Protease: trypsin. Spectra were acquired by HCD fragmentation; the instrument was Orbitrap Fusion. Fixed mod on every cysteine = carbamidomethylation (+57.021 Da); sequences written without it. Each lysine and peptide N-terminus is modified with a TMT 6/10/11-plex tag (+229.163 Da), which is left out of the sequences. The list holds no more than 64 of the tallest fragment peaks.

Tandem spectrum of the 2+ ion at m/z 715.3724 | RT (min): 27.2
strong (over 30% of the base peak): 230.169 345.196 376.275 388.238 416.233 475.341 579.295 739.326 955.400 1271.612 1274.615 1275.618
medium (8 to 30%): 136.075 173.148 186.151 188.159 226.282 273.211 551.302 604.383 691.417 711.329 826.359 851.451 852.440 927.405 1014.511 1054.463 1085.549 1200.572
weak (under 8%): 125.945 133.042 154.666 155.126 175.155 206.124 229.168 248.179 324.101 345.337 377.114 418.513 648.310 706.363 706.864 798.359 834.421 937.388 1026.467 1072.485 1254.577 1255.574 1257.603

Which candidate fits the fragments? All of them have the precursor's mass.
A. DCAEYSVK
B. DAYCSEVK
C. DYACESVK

Which one? B, DAYCSEVK. Matched fragment ions of the b and y series: 6 for A, 14 for B and 10 for C.

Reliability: 99%
Peaks accounted for:
immonium C(cam)	133.042
immonium Y	136.075
cleaved tag	230.169
internal-YC	324.101
b1	345.196
y1	376.275
internal-CSE	377.114
a2	388.238
b2	416.233
y2	475.341
a3	551.302
b3	579.295
y3	604.383
y4	691.417
p-H2O²⁺	706.363
p-NH3²⁺	706.864
a4	711.329
b4	739.326
a5	798.359
b5	826.359
y5-NH3	834.421
y5	851.451
a6	927.405
b6-H2O	937.388
b6	955.400
y6	1014.511
a7	1026.467
b7	1054.463
y7	1085.549